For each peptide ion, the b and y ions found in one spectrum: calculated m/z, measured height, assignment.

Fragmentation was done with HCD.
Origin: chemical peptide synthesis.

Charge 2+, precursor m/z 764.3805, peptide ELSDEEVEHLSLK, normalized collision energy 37
147.113: 760 "y1",
243.134: 630 "b2",
260.197: 360 "y2",
330.166: 60 "b3",
347.229: 870 "y3",
413.245: 50 "y7++",
445.193: 70 "b4",
460.313: 660 "y4",
542.288: 70 "y9++",
574.235: 90 "b5",
597.372: 1000 "y5",
599.801: 120 "y10++",
643.317: 100 "y11++",
703.278: 60 "b6",
726.414: 860 "y6",
802.346: 40 "b7",
825.483: 750 "y7",
954.525: 580 "y8",
1068.448: 80 "b9",
1083.568: 410 "y9",
1181.532: 60 "b10",
1198.595: 280 "y10",
1285.627: 800 "y11"

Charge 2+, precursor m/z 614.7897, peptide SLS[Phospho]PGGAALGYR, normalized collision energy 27
175.119: 60 "y1",
201.123: 300 "b2",
338.182: 30 "y2",
368.122: 330 "b3",
395.204: 210 "y3",
431.233: 530 "y9++",
508.288: 160 "y4",
514.732: 90 "y10++",
579.217: 20 "b6",
579.325: 260 "y5",
650.362: 90 "y6",
707.383: 510 "y7",
764.405: 310 "y8",
861.458: 1000 "y9",
1028.456: 130 "y10"

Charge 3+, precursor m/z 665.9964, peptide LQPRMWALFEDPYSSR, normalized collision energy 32
175.119: 40 "y1",
242.150: 190 "b2",
262.151: 20 "y2",
305.153: 140 "y5++",
349.183: 70 "y3",
362.667: 20 "y6++",
442.234: 50 "b7++",
495.304: 10 "b4",
498.776: 20 "b8++",
512.246: 80 "y4",
609.299: 1000 "y5",
626.344: 10 "b5",
724.326: 190 "y6",
812.424: 30 "b6",
853.369: 180 "y7",
877.920: 430 "y14++",
883.461: 220 "b7",
996.545: 170 "b8",
1000.437: 150 "y8",
1113.521: 30 "y9",
1143.613: 30 "b9",
1272.656: 10 "b10",
1387.683: 30 "b11"

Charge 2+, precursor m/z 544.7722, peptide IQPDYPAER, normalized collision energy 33
175.119: 40 "y1",
242.150: 260 "b2",
424.201: 220 "y7++",
472.251: 150 "y4",
635.315: 460 "y5",
750.342: 70 "y6",
847.394: 1000 "y7"

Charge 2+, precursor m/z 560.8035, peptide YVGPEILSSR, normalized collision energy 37
175.119: 230 "y1",
262.151: 30 "y2",
263.139: 80 "b2",
320.160: 10 "b3",
349.183: 120 "y3",
401.227: 90 "y7++",
462.267: 300 "y4",
575.351: 260 "y5",
704.394: 200 "y6",
801.446: 150 "y7",
858.468: 1000 "y8",
859.456: 320 "b8",
957.536: 80 "y9"

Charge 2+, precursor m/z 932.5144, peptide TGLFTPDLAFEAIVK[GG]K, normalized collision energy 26
147.113: 20 "y1",
159.076: 10 "b2",
272.160: 210 "b3",
389.251: 80 "y2",
419.229: 100 "b4",
488.319: 70 "y3",
520.277: 290 "b5",
601.403: 40 "y4",
672.440: 50 "y5",
672.880: 200 "y11++",
723.404: 130 "y12++",
732.356: 20 "b7",
796.938: 100 "y13++",
801.483: 50 "y6",
845.440: 40 "b8",
853.480: 30 "y14++",
881.991: 20 "y15++",
916.477: 40 "b9",
948.551: 110 "y7",
1019.588: 130 "y8",
1063.546: 10 "b10",
1132.672: 40 "y9",
1192.589: 20 "b11",
1247.699: 30 "y10",
1344.752: 1000 "y11",
1376.710: 20 "b13",
1445.800: 190 "y12",
1475.778: 20 "b14",
1592.868: 30 "y13"

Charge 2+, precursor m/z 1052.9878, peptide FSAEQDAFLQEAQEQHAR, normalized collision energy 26
175.119: 320 "y1",
246.156: 350 "y2",
383.215: 370 "y3",
435.187: 320 "b4",
640.316: 420 "y5",
749.310: 380 "b7",
768.375: 560 "y6",
839.412: 890 "y7",
896.378: 410 "b8",
935.938: 440 "y16++",
968.454: 1000 "y8",
1009.463: 450 "b9",
1096.513: 870 "y9",
1209.597: 910 "y10",
1356.666: 880 "y11",
1427.703: 630 "y12",
1542.729: 430 "y13"

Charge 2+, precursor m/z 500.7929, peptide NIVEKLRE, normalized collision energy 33
228.134: 260 "b2",
304.162: 30 "y2",
327.203: 50 "b3",
337.695: 10 "y5++",
387.229: 150 "y6++",
417.246: 70 "y3",
427.266: 10 "b7++",
443.771: 60 "y7++",
545.341: 200 "y4",
674.383: 450 "y5",
773.452: 1000 "y6",
886.536: 20 "y7"

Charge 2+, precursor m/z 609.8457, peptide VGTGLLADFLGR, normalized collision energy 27
157.097: 70 "b2",
175.119: 30 "y1",
232.140: 110 "y2",
258.145: 90 "b3",
315.166: 60 "b4",
345.224: 60 "y3",
396.224: 20 "y7++",
428.250: 170 "b5",
452.766: 10 "y8++",
481.277: 20 "y9++",
492.293: 170 "y4",
531.801: 70 "y10++",
541.334: 80 "b6",
560.311: 40 "y11++",
607.320: 370 "y5",
612.372: 30 "b7",
678.357: 1000 "y6",
727.398: 20 "b8",
791.441: 1000 "y7",
904.525: 170 "y8",
961.547: 260 "y9",
1062.594: 60 "y10",
1119.616: 120 "y11"

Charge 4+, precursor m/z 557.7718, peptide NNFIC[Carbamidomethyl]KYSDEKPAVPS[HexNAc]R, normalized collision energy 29
175.119: 70 "y1",
229.093: 680 "b2",
281.645: 60 "y3++",
376.162: 450 "b3",
415.224: 360 "y6++",
479.272: 80 "y7++",
489.246: 60 "b4",
527.270: 80 "y12+++",
543.793: 270 "y8++",
562.283: 1000 "y3",
580.614: 360 "y13+++",
601.307: 90 "y9++",
618.308: 480 "y14+++",
644.823: 270 "y10++",
649.276: 30 "b5",
661.352: 190 "y4",
667.331: 580 "y15+++",
705.346: 190 "y16+++",
726.354: 230 "y11++",
732.389: 110 "y5",
790.402: 120 "y12++",
829.441: 810 "y6",
870.417: 130 "y13++",
940.435: 30 "b7",
1142.494: 60 "b9",
1271.536: 30 "b10"

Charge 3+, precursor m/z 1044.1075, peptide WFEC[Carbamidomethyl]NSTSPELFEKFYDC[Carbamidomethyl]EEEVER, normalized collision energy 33
175.119: 510 "y1",
304.162: 120 "y2",
334.155: 460 "b2",
403.230: 240 "y3",
463.198: 200 "b3",
532.273: 230 "y4",
623.228: 60 "b4",
661.315: 330 "y5",
752.325: 160 "y11++",
790.358: 170 "y6",
824.303: 50 "b6",
946.922: 80 "y14++",
950.388: 1000 "y7",
1059.970: 310 "y16++",
1065.415: 610 "y8",
1103.486: 160 "y17++",
1154.010: 50 "y18++",
1197.526: 70 "y19++",
1228.479: 930 "y9",
1254.547: 80 "y20++",
1351.562: 60 "b11",
1375.547: 920 "y10",
1472.618: 70 "y23++",
1503.642: 360 "y11",
1632.685: 150 "y12",
1779.753: 210 "y13",
1892.837: 70 "y14"